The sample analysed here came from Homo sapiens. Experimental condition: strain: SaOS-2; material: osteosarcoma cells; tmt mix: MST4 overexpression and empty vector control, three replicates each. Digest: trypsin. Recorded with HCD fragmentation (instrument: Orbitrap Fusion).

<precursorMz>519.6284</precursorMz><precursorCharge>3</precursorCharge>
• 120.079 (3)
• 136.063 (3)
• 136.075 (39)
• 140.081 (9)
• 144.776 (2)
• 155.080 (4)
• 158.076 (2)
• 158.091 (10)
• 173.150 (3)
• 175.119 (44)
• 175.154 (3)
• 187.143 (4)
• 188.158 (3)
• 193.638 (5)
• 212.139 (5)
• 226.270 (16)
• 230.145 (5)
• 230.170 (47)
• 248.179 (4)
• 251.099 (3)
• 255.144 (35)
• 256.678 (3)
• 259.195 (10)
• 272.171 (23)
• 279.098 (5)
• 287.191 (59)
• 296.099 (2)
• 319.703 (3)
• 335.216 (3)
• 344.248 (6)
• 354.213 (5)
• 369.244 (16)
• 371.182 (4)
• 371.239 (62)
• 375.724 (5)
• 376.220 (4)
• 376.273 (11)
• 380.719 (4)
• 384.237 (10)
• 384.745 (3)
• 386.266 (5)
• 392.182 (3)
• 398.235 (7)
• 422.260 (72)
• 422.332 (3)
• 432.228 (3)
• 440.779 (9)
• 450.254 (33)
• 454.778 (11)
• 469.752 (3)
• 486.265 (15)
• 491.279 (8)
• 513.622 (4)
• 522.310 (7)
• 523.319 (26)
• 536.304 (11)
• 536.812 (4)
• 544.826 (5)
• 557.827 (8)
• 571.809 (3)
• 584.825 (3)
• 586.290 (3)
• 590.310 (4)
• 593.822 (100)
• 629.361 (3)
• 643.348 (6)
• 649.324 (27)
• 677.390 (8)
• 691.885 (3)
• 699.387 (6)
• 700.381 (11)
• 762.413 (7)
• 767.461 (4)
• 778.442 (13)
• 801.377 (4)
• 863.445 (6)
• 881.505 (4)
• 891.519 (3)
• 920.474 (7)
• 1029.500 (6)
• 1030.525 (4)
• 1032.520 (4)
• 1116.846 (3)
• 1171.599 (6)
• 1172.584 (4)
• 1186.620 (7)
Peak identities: 175.119 -> y1, 272.171 -> y2, 371.239 -> y3, 486.265 -> y4, 649.324 -> y5, 762.413 -> y6, 863.445 -> y7, 432.228 -> y7^2, 920.474 -> y8, 1171.599 -> y11, 386.266 -> b1, 193.638 -> b1^2, 398.235 -> b6^2, 454.778 -> b7^2, 536.304 -> b8^2, 1186.620 -> b9, 593.822 -> b9^2, 643.348 -> b10^2, 691.885 -> b11^2, 158.091 -> y1-NH3, 255.144 -> y2-NH3, 354.213 -> y3-NH3, 523.319 -> b3-NH3, 677.390 -> b5-NH3, 778.442 -> b6-NH3, 891.519 -> b7-NH3, 584.825 -> b9-H2O^2, 513.622 -> prec-H2O^3, 155.080 -> int(PG), 251.099 -> int(YD-CO), 279.098 -> int(YD), 392.182 -> int(LYD), 136.075 -> Y immonium, 230.170 -> intact tag
Call: [+229.1629]-RPGPGTLYDVPR, probability 99%
Mods: a TMT 6/10/11-plex tag on the N-terminus
Molecular formula: C67[13C]4H114N19[15N]O19
Precursor mass error: -2.6 ppm
Bonds covered: 9 of 11
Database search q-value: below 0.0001
From protein: Breast cancer anti-estrogen resistance protein 1 (BCAR1, P56945)
Organism: Homo sapiens
Observed mass: 1555.863 Da
Order not fixed by the main ion series: P2-P4